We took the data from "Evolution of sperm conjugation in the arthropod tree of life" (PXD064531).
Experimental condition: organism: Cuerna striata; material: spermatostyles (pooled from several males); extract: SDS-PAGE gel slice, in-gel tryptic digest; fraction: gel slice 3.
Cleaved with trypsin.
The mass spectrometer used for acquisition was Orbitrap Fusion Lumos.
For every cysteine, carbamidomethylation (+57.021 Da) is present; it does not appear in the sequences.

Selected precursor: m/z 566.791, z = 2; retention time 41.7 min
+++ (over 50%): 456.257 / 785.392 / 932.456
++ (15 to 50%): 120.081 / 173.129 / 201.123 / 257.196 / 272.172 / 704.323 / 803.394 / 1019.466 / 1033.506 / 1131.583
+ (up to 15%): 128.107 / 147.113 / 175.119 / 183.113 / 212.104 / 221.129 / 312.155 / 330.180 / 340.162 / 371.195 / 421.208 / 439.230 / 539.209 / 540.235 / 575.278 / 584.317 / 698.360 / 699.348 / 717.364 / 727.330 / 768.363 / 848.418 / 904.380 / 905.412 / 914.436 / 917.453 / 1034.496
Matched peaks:
  932.456 y8
  785.392 y7
  456.257 y4
  173.129 a2
  120.081 imm F
  201.123 b2
  272.172 y2
  1033.506 y9
  698.360 y6
  175.119 y1
  183.113 b2-H2O
  584.317 y5
  768.363 y7-NH3
  330.180 b3-H2O
  439.230 y4-NH3
  340.162 internal NQP
Suggested sequence: VTFSNQPSPR
Estimated probability: 0.99
Runners-up: none found
Modifications: none | Chemical formula: C49H77N15O16 | Explained intensity: 60% | Bonds covered: 8 of 9 | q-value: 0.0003 | Protein match: Tetraspanin (g.35237, A0A1B6FX53) | Location: 506-515 | Neutral mass: 1131.567 Da | Order taken from the database: P7-S8